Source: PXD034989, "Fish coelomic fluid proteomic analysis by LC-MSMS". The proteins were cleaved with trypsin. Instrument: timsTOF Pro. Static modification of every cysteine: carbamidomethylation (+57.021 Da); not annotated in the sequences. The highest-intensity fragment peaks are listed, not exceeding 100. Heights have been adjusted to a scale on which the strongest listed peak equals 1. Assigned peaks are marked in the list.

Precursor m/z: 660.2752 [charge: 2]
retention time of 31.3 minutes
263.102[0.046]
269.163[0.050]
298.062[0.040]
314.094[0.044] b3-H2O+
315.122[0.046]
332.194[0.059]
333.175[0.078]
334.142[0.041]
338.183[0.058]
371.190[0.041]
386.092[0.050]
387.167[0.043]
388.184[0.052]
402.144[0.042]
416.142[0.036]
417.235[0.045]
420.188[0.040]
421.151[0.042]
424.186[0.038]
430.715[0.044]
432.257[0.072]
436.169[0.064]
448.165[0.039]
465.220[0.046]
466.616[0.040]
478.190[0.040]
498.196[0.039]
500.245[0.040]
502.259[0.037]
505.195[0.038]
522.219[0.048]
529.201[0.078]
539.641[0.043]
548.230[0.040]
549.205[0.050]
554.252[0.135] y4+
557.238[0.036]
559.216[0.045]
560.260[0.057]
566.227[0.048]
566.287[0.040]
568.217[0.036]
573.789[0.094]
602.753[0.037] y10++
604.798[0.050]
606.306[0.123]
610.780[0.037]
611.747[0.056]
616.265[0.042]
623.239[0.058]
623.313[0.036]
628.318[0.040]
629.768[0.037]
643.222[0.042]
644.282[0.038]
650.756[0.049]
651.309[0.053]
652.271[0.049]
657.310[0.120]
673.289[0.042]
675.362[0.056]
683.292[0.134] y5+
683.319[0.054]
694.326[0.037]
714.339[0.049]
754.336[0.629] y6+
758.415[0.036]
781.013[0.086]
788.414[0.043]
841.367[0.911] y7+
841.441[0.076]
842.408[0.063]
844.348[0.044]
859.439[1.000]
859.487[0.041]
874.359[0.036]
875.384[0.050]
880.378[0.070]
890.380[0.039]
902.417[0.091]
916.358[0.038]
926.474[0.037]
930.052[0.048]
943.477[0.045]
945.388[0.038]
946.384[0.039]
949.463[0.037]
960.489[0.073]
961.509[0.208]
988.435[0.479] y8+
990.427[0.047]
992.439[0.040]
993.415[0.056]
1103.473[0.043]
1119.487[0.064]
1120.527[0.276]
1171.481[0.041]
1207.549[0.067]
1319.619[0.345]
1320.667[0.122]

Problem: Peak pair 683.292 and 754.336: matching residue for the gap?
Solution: A difference of 71.044 is observed; it matches alanine (A), residue mass 71.037.

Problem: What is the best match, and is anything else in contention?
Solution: DSEFSAEYSER, 99%